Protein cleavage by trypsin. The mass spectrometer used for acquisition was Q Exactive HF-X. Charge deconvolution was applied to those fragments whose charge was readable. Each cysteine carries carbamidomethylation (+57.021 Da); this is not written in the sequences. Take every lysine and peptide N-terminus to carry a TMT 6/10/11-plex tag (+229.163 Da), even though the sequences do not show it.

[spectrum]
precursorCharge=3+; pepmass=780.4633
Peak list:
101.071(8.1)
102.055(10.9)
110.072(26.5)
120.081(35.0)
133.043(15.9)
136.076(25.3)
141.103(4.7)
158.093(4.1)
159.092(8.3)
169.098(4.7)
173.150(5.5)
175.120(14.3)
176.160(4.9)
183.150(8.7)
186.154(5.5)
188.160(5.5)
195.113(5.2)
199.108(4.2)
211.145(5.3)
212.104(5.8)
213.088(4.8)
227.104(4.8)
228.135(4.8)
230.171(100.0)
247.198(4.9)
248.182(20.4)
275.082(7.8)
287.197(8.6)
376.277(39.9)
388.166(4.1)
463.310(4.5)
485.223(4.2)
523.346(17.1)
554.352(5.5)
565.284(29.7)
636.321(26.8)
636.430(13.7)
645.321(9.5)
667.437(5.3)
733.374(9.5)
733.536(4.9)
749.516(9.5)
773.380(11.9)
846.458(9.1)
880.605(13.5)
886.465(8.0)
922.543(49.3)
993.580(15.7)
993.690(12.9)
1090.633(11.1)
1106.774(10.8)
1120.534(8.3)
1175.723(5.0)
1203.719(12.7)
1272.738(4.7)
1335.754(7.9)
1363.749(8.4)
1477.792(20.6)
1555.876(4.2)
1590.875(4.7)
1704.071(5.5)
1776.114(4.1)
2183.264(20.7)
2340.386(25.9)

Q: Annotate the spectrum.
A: 120.08 = imm. F | 133.04 = imm. C(cam) | 136.08 = imm. Y | 230.17 = intact tag | 376.28 = y1+ | 388.17 = internal LCN | 485.22 = internal PLCN | 565.28 = b3+ | 636.32 = b4+ | 733.37 = b5+ | 733.54 = y2+ | 846.46 = b6+ | 880.61 = y3+ | 993.69 = y4+ | 1106.77 = y5+ | 1120.53 = b8+ | 1704.07 = y10+

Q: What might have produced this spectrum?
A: GYDAPLCNLLLFKK
Posterior probability: 0.99
Alternatives: nothing close

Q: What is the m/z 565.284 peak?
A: The ion b3+ accounts for m/z 565.284: the first 3 residues (GYD), charge 1+.